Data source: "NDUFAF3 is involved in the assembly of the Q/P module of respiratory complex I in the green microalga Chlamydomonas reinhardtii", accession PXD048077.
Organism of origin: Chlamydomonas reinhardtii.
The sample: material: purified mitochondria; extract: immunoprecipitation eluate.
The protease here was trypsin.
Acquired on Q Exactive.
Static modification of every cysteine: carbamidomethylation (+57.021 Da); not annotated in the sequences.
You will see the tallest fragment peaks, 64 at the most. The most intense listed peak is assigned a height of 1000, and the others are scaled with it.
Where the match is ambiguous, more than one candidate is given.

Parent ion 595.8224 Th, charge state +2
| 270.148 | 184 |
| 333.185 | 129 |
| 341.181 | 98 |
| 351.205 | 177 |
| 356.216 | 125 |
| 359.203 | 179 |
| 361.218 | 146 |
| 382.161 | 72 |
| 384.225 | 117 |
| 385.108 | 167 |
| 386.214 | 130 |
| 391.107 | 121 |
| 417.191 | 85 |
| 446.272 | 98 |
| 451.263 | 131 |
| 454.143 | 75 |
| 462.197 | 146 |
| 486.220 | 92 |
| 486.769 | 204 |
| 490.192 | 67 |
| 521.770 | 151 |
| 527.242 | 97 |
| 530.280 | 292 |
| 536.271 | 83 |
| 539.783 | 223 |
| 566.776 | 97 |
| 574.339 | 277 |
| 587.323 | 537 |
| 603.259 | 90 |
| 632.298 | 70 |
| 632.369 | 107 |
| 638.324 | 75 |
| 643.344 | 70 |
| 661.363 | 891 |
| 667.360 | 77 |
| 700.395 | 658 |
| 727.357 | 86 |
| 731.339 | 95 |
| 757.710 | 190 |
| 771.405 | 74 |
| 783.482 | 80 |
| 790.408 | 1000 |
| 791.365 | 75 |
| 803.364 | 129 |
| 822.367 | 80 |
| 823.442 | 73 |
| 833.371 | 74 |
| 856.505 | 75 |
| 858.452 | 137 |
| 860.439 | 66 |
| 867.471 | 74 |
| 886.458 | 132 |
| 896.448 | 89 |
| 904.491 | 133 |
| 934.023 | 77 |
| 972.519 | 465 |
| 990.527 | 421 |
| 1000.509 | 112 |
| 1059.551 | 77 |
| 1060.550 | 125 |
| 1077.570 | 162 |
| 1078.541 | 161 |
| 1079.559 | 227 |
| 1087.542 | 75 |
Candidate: ISSLESQLASR, 99%
Formula: C49H87N15O19 | Share of listed intensity explained: 41% | Cleavages seen: 7 of 10 | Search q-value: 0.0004 | Protein: cysteine-S-conjugate beta-lyase (CHLRE_16g669550v5, A0A2K3CUB3) | Organism: Chlamydomonas reinhardtii | Residues the ladder does not order: S3-L4, A9-R11
Assignments: b3-H2O at 270.148; y3 at 333.185; y4 at 446.272; b5 at 530.280; y5 at 574.339; y6-H2O at 643.344; y6 at 661.363; b7-H2O at 727.357; y7 at 790.408; b8 at 858.452; y8-NH3 at 886.458; y9-H2O at 972.519; y9 at 990.527; y10-H2O at 1059.551; y10 at 1077.570